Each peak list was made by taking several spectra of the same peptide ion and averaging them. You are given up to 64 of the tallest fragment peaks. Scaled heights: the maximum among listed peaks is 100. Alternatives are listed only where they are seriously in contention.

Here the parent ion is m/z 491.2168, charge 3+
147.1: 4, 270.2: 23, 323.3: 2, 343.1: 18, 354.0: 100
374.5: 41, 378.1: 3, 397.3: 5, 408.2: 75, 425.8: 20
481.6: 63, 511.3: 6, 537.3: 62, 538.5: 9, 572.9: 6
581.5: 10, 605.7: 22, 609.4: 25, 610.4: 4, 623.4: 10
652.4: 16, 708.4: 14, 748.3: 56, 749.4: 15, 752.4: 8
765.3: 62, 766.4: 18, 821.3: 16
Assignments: y1 147.1 | b2 270.2 | b6^2+ 354.0 | y3 408.2 | y4 537.3 | y4 isotope 538.5 | b6-H3PO4 or y11-H3PO4^2+ 609.4 | y6-NH3 748.3 | y6-NH3 isotope 749.4 | y6 765.3 | y6 isotope 766.4 | b7 821.3
Peptide matches: {"RLS[+79.9663]GNVNNENM[+15.9949]K": "99%"}
Mods: phosphorylation on S3 and oxidation on M11 | Theoretical neutral mass: 1470.6286 Da | Share of listed intensity explained: 65%

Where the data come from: This one is from Plasmodium falciparum. Peptide fragmentation: CID. Low-resolution MS/MS; allow 0.5 m/z on fragment masses.